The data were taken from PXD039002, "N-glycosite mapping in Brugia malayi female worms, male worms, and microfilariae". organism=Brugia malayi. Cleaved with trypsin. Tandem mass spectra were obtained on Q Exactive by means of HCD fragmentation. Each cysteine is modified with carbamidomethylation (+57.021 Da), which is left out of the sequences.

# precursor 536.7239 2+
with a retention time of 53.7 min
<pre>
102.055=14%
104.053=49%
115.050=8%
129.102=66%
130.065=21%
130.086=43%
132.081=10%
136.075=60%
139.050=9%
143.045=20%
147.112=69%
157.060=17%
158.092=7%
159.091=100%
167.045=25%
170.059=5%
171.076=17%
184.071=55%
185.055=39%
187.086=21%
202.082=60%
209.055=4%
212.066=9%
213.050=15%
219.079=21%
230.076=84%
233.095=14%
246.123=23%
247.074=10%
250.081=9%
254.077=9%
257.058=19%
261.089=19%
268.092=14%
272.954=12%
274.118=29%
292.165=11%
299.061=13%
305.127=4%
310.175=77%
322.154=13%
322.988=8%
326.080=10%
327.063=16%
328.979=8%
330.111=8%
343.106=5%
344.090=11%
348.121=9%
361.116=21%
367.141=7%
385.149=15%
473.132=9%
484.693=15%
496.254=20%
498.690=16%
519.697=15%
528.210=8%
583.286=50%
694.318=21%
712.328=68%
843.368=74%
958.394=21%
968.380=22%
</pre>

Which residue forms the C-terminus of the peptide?
Lysine (K).

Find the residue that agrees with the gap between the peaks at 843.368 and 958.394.
The match is aspartate (D): gap 115.026, residue mass 115.027.

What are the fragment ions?
159.091 imm W | 230.076 b2+ | 310.175 y2+ | 843.368 y6+ | 147.112 y1+ | 712.328 y5+ | 129.102 y1-H2O+ | 136.075 imm Y | 202.082 a2+ | 583.286 y4+ | 104.053 imm M | 130.086 y1-NH3+ | 274.118 internal-SW | 246.123 internal-SW-CO | 219.079 internal-DM-CO | 361.116 b3+ | 694.318 y5-H2O+ | 958.394 y7+ | 496.254 y3+ | 261.089 internal-ME | 213.050 b2-NH3+ | 233.095 internal-ME-CO | 102.055 imm E | 292.165 y2-H2O+ | 344.090 b3-NH3+ | 247.074 internal-DM | 212.066 b2-H2O+ | 473.132 b4-NH3+ | 348.121 internal-MES | 528.210 parent-NH3++ | 330.111 internal-MES-H2O | 343.106 b3-H2O+

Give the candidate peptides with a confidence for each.
NDMESWYK
How sure: near certain

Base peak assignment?
The identity of the m/z 159.091 peak is imm W: the immonium ion of tryptophan.

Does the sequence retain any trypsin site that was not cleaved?
Zero.

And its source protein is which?
Bm3908 (Bm3908, A0A0H5SA23), residues 291 to 298; number of other genes with the same peptide: 1.

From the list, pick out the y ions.
y1, y2, y3, y4, y5, y6 and y7.